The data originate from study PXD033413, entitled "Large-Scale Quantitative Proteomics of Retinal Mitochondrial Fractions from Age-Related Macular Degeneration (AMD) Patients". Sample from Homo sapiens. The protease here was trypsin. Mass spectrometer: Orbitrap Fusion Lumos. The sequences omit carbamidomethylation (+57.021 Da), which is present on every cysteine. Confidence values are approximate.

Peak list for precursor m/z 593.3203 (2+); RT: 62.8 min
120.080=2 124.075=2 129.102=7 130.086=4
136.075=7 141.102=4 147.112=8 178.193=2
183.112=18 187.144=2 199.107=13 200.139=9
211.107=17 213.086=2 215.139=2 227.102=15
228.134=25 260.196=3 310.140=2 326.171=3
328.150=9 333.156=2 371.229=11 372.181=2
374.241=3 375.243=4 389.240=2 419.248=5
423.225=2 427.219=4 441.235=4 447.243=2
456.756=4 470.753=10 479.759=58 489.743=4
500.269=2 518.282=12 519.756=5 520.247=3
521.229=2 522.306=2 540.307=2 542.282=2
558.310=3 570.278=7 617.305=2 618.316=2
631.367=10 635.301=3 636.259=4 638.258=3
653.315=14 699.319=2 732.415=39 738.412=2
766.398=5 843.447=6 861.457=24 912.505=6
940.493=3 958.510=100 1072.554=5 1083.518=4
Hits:
1. INPETLET(+27.99)IK (fairly high, 90%)
Chemical formula: C52H88N12O19
Monoisotopic mass: 1184.6289 Da
Precursor error: -2.4 ppm
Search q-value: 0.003
Taxon: Homo sapiens
Neutral mass: 1184.626 Da
Order taken from the database: none
Fragment assignments: 129.10: y1-H2O; 130.09: y1-NH3; 147.11: y1; 187.14: internal TL-CO; 199.11: internal PE-CO; 200.14: a2; 211.11: b2-NH3; 215.14: internal TL; 227.10: internal PE; 228.13: b2; 260.20: y2; 310.14: internal PET-H2O; 328.15: internal PET; 371.23: y3-H2O; 389.24: y3; 441.24: internal PETL; 470.75: y8-H2O 2+; 479.76: y8 2+; 500.27: y4-H2O; 518.28: y4; 570.28: internal PETLE; 631.37: y5; 699.32: internal PETLET(+27.99); 732.42: y6; 843.45: y7-H2O; 861.46: y7; 940.49: y8-H2O; 958.51: y8; 1072.55: y9